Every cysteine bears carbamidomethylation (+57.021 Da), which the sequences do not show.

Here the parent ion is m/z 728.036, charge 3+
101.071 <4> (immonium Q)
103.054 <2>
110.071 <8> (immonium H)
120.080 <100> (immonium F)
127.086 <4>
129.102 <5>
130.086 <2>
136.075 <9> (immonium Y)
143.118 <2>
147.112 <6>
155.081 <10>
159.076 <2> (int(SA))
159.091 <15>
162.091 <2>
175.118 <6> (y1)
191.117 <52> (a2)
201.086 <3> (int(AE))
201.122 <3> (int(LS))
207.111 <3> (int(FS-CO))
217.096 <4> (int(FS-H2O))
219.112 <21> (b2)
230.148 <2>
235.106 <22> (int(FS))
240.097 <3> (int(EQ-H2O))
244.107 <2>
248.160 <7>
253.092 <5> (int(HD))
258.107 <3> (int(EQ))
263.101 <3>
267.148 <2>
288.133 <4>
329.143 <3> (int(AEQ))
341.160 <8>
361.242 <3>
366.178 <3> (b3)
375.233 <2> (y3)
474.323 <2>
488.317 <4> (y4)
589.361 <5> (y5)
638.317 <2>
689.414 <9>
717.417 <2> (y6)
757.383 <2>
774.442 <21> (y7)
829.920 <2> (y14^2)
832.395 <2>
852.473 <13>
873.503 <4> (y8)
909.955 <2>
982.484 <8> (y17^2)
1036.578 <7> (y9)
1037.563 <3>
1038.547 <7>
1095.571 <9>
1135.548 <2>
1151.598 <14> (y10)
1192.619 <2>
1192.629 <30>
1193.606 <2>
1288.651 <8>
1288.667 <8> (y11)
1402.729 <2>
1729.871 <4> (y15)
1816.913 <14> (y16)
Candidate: AFFSAEQLHDYVGQTLSLR
P(correct): 50%
Runners-up: AFFSAEQLHDYVGQTISLR [50%]
Precursor neutral mass: 2181.086 Da

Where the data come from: The proteins were cleaved with trypsin. Instrument = Q Exactive. Processing: isotope clusters collapsed and converted to charge 1; other peaks left as measured.